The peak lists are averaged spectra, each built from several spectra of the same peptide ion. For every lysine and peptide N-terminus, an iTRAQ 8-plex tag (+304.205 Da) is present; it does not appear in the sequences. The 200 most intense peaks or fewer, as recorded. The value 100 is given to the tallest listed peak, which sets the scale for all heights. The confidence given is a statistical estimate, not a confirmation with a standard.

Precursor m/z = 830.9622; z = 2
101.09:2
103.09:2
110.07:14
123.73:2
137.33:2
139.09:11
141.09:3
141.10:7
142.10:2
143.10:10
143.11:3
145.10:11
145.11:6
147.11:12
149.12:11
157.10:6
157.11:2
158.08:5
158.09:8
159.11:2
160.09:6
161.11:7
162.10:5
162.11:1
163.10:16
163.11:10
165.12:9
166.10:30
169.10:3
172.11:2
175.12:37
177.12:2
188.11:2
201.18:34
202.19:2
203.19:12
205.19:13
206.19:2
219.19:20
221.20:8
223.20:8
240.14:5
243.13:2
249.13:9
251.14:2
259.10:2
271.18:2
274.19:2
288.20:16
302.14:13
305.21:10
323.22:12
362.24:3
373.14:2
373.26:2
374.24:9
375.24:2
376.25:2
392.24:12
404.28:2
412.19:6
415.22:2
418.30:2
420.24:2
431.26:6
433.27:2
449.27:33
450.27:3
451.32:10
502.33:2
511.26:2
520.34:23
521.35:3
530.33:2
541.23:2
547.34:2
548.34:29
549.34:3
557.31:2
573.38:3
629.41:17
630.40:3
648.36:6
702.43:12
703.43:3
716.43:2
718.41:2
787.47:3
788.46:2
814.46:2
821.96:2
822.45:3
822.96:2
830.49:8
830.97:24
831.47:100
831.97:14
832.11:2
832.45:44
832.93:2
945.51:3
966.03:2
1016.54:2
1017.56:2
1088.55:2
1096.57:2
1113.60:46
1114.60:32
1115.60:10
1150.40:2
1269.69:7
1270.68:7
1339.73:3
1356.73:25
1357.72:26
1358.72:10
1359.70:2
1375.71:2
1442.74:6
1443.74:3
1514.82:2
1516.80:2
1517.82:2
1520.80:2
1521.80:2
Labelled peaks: y1-H2O = 157.11, y1-NH3 = 158.09, y1 = 175.12, int PAA = 240.14, y2 = 274.19, tag ion = 305.21, int AGDE = 373.14, y3 = 373.26, b1 = 392.24, int PAAGD = 412.19, b2-H2O = 431.26, b2 = 449.27, b2+i = 450.27, a3 = 520.34, a3+i = 521.35, b3-H2O = 530.33, int PAAGDE = 541.23, b3 = 548.34, b3+i = 549.34, y11²⁺ = 557.31, y5 = 573.38, y6 = 702.43, y6+i = 703.43, b5 = 716.43, b6 = 787.47, precursor-H2O²⁺ = 821.96, precursor-NH3²⁺ = 822.45, precursor²⁺ = 830.97, y9 = 945.51, y10 = 1016.54, y10+i = 1017.56, b9 = 1088.55, y11-NH3 = 1096.57, y11 = 1113.60, y11+i = 1114.60, y11+2i = 1115.60, y13 = 1269.69, b11-H2O = 1270.68
Sequence: SGVPAAGDEVTVVR, secure
Modified residues: only the fixed ones
Formula: C64[13C]7H121N20[15N]O24
Matched intensity: 34%

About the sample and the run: The sample comes from Escherichia coli. The peptide ions were fragmented by HCD.